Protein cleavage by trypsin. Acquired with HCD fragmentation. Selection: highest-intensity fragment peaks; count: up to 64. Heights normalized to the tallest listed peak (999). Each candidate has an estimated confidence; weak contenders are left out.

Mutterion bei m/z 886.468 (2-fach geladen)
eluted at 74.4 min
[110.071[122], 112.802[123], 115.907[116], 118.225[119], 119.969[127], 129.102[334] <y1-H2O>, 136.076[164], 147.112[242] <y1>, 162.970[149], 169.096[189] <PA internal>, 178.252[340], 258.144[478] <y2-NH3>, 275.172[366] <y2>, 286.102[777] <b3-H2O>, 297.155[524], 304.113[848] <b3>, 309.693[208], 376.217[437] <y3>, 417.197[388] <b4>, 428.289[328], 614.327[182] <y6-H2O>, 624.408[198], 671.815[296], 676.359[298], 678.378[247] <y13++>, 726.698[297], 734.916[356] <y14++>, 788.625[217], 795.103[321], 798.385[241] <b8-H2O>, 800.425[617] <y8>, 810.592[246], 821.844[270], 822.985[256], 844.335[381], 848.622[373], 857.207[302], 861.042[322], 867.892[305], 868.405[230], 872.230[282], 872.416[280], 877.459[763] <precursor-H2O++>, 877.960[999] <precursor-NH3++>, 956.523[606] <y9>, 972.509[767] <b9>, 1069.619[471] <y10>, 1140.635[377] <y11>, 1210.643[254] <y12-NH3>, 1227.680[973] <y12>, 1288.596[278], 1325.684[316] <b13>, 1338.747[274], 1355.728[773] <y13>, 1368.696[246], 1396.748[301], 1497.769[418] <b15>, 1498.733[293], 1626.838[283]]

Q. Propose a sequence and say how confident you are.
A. {"SSEIQSAIRPAGQATQK": "secure, 99%"}

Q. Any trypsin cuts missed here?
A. The peptide contains none.